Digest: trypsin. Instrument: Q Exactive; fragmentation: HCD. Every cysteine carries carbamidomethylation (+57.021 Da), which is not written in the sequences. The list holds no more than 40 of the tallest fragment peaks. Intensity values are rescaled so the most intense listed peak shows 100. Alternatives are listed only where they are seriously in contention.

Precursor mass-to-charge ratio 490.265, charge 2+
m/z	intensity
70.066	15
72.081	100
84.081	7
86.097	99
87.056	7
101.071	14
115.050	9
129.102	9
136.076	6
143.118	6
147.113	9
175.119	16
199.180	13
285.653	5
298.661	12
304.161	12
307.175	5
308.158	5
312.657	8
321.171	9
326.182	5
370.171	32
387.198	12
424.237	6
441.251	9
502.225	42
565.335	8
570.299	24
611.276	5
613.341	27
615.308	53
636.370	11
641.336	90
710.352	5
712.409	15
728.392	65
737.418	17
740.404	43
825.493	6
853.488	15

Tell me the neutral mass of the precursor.
978.515 Da, where the mass equals 2 times (m/z − 1.00728).

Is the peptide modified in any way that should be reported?
None to report.

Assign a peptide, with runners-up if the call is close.
GGQTASFALK
ID confidence: 0.99

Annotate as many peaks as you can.
K-NH3 immonium = 84.081; L/I immonium = 86.097; a(2) = 87.056; Q immonium = 101.071; b(2) = 115.050; y(1)-H2O = 129.102; y(1) = 147.113; y(8)-H2O++ = 424.237; b(6) = 502.225; y(5) = 565.335; y(6) = 636.370; y(7) = 737.418

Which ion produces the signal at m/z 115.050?
m/z 115.050 is b(2): the first 2 residues (GG), charge 1+.